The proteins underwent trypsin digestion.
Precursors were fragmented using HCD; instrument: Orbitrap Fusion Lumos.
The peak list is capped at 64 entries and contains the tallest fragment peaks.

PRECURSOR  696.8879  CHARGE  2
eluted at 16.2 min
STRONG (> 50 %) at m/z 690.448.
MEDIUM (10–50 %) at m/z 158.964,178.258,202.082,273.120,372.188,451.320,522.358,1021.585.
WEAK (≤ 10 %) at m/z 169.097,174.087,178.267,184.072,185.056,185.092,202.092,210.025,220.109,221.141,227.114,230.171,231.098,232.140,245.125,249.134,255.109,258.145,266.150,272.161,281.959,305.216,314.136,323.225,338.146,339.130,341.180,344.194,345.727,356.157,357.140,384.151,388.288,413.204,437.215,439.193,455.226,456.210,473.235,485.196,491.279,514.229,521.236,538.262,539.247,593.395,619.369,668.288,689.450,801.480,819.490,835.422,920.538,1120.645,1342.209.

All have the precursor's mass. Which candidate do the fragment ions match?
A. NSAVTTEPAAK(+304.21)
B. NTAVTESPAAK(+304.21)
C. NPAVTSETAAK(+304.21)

A. Matched ions (b and y): 12 for A, 4 for B and 3 for C.

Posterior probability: 0.99
Labelled peaks:
* 169.097 = internal PA
* 174.087 = a2
* 184.072 = b2-H2O
* 185.056 = b2-NH3
* 202.082 = b2
* 231.098 = internal TE
* 245.125 = a3
* 255.109 = b3-H2O
* 258.145 = internal SAV
* 272.161 = internal AVT
* 273.120 = b3
* 305.216 = whole tag
* 344.194 = a4
* 372.188 = b4
* 451.320 = y1
* 455.226 = b5-H2O
* 456.210 = b5-NH3
* 473.235 = b5
* 522.358 = y2
* 593.395 = y3
* 690.448 = y4
* 801.480 = y5-H2O
* 819.490 = y5
* 920.538 = y6
* 1021.585 = y7
* 1120.645 = y8